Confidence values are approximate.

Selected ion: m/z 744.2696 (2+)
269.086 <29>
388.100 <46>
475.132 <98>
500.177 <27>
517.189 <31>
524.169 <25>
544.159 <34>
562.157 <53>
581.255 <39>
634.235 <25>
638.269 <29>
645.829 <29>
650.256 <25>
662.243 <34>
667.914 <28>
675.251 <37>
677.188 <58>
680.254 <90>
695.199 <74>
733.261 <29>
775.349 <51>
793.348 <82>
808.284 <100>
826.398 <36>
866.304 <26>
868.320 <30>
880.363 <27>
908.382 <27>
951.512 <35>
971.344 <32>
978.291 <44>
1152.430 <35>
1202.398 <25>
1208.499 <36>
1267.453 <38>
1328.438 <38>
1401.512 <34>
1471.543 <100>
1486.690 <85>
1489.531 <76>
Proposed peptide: SNAEDYLDDEDSD
Confidence in the match: 90%
Precursor error: +1.8 ppm
Matched intensity: 36%
Bond coverage: 5 of 12
Protein match: Osteoclast-stimulating factor 1 (OSTF1, Q8MJ49)
Protein's organism: Sus scrofa
Cleavage: one end was not made by the enzyme
Order not shown by the fragments: S1-D5, D8-E10, S12-D13
Assigned peaks: internal DDED 475.132, b5+ 517.189, y5-H2O+ 562.157, b6-H2O+ 662.243, y6-H2O+ 677.188, b6+ 680.254, y6+ 695.199, y7+ 808.284, y8+ 971.344, b10+ 1152.430, b11+ 1267.453

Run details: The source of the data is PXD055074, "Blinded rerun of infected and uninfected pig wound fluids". The biological material was derived from Sus scrofa domesticus. Experimental condition: material: wound fluid from dressing; time: 24 hours post infection (day 1); extract: endogenous peptides (30 kDa filtrate). Enzymatic digestion was performed using trypsin. The mass spectrometer was timsTOF HT.